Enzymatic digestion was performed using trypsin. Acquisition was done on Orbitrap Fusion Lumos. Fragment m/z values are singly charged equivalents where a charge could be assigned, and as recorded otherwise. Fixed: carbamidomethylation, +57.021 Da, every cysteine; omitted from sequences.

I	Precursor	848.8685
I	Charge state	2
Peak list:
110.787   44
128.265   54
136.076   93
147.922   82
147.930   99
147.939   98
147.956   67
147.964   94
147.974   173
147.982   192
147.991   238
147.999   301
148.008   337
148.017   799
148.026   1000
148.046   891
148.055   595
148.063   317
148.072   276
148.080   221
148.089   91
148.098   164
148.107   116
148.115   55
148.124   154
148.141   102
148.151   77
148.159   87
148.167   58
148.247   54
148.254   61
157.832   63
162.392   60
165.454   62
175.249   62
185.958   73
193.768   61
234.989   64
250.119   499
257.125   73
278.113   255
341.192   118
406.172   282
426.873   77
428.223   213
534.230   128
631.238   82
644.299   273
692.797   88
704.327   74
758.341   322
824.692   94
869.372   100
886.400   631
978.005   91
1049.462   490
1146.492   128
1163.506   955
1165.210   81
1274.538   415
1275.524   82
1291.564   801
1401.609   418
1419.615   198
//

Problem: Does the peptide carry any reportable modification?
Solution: Yes, this peptide carries a heavy SILAC label on K14.

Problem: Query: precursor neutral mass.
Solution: Neutral mass: 1695.722 Da; formula: (m/z − 1.00728) × 2.

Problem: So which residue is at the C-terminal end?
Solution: Residue: lysine (K).

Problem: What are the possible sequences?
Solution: NYQQNYQNSESGEK[+8.0142]
Estimated confidence: high

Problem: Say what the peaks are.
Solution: immonium Y (136.076) | a2 (250.119) | int(QQ) (257.125) | b2 (278.113) | y3 (341.192) | b3 (406.172) | y4 (428.223) | b4 (534.230) | y6 (644.299) | y7 (758.341) | y8-NH3 (869.372) | y8 (886.400) | y9 (1049.462) | y10 (1163.506) | y11-NH3 (1274.538) | y11 (1291.564) | y12-H2O (1401.609) | y12 (1419.615)

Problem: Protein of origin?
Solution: Y-box-binding protein 1 (YBX1, P67809), residues 157 to 170.

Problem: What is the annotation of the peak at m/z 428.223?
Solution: That peak, m/z 428.223, is y4: the last 4 residues (SGEK), charge 1+.

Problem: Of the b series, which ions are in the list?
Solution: b2, b3 and b4.

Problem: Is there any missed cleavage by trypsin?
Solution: No, none.